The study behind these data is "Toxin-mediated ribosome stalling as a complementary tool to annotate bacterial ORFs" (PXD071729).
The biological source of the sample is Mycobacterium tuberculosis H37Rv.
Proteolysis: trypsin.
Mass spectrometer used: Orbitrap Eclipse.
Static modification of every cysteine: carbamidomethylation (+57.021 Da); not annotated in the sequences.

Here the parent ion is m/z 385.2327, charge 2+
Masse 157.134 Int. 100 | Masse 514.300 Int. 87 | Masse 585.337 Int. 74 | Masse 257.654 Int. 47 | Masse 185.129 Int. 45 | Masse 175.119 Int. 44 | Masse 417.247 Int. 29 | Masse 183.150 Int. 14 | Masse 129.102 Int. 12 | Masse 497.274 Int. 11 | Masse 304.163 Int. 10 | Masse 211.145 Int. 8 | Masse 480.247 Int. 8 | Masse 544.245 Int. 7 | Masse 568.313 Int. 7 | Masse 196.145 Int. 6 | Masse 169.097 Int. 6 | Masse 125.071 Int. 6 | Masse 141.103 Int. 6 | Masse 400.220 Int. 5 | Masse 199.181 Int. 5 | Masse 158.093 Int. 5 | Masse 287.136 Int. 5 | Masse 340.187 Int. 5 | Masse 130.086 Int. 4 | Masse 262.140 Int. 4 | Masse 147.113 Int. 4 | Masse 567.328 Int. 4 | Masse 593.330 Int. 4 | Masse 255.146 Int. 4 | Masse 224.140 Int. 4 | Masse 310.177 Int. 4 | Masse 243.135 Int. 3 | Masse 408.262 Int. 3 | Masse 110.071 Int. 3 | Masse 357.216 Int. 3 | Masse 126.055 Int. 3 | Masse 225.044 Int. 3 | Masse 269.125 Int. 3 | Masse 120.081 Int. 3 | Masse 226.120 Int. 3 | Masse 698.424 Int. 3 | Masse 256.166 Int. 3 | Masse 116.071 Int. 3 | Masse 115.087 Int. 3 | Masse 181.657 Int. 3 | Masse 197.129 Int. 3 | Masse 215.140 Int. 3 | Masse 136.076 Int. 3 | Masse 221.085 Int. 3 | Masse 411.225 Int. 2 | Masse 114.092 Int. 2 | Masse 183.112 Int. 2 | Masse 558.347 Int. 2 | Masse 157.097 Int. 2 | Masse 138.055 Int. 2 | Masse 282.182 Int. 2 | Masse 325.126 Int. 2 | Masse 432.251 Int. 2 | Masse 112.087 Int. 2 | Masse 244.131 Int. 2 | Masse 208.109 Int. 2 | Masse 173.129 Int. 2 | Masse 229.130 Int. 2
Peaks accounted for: 175.119 = y1 +R | 304.163 = y2 +E | 417.247 = y3 +L | 514.300 = y4 +P | 257.654 = y4^2 | 585.337 = y5 +A | 698.424 = y6 +L | 185.129 = b2 +AL | 256.166 = b3 +A | 158.093 = y1-NH3 | 287.136 = y2-NH3 | 400.220 = y3-NH3 | 497.274 = y4-NH3 | 567.328 = y5-H2O | 568.313 = y5-NH3 | 157.134 = a2 | 141.103 = internal-AP-CO | 169.097 = internal-AP | 183.150 = internal-PL-CO | 211.145 = internal-PL | 215.140 = internal-LE-CO | 243.135 = internal-LE | 282.182 = internal-LAP | 340.187 = internal-PLE | 411.225 = internal-APLE | 112.087 = imm R-NH3
Assignment: ALAPLER 99%
Mods: none; From protein: Possible transcriptional regulatory protein (Probably MarR-family) (Rv0042c, P71699); Protein's organism: Mycobacterium tuberculosis; Precursor neutral mass: 768.451 Da; Order taken from the database: none